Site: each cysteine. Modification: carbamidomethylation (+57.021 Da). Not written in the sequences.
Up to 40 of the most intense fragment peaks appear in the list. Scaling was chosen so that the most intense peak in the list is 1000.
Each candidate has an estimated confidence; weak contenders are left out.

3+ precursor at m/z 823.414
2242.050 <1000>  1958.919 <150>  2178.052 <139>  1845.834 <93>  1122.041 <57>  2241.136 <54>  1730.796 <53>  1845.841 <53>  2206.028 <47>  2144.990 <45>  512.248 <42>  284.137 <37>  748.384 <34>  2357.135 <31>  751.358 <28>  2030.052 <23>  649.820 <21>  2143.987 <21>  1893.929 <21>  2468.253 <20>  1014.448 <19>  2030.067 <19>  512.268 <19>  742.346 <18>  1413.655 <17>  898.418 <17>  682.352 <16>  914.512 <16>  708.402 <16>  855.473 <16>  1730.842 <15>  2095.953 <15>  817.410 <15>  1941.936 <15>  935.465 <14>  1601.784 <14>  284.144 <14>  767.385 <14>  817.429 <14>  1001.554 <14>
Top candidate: LLPWIDGLM[Oxidation]DANEEFFKQTGK
Estimated probability: 90%
Modified residues: oxidation on M9 | Calculated monoisotopic mass: 2467.2093 Da | Matched intensity: 73% | Precursor neutral mass: 2467.220 Da
Identified fragments:
284.137 → internal PW
512.248 → internal PWID
649.820 → y11^2
682.352 → internal PWIDGL
708.402 → y6
817.410 → prec-18^3
855.473 → y7
1413.655 → y12
1730.796 → y15
1845.834 → y16
1958.919 → y17
2144.990 → y18
2178.052 → y19-64
2242.050 → y19

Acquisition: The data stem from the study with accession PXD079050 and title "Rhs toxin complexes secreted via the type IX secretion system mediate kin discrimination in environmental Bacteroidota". Source organism: Chryseobacterium nematophagum. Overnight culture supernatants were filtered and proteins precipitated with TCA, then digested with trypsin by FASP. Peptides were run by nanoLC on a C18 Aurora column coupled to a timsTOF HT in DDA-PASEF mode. Conditions of this sample: material: culture supernatant (secreted proteins); time: overnight culture; extract: TCA precipitation. Cleaved with trypsin. MS instrument: timsTOF HT.